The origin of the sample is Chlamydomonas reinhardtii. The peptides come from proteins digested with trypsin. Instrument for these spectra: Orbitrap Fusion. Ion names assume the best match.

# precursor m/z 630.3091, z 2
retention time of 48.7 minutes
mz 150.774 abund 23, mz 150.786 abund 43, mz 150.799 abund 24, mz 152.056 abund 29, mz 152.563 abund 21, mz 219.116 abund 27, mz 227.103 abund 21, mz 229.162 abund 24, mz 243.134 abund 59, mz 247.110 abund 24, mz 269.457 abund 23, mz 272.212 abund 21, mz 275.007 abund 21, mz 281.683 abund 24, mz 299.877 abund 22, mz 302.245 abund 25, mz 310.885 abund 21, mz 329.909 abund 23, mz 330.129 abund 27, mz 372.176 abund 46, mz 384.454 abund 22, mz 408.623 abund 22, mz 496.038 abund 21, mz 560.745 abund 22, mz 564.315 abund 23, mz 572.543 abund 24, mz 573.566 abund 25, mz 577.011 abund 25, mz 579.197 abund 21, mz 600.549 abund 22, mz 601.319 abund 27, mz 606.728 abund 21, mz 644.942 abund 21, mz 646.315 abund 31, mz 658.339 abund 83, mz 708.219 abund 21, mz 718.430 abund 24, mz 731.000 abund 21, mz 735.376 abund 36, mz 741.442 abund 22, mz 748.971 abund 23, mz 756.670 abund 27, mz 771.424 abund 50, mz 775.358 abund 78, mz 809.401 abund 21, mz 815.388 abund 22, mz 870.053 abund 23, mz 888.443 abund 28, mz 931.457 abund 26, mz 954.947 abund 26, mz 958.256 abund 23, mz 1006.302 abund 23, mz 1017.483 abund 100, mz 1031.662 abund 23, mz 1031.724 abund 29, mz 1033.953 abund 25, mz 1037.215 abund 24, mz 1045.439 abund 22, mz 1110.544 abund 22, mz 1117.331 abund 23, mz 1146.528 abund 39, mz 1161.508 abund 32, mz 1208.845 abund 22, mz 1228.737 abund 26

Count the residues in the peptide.
Peptide length = 10 residues.

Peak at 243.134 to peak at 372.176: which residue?
It works out to 129.042, which fits glutamate (E) (residue mass 129.043).

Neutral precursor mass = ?
First m/z − 1.00728, then × 2: 1258.604 Da.

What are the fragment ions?
1017.483 [y8+], 775.358 [y6+], 243.134 [b2+], 372.176 [b3+], 1146.528 [y9+], 646.315 [y5+], 888.443 [y7+]

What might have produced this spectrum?
IEELEEENVR
ID confidence: 0.99

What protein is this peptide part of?
C2 NT-type domain-containing protein (CHLRE_09g392655v5, A0A2K3DEA8), residues 762 to 771.

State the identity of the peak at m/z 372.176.
At m/z 372.176 the ion is b3+, which denotes the first 3 residues (IEE), charge 1+.

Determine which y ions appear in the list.
y5, y6, y7, y8 and y9.

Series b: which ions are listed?
b2 and b3.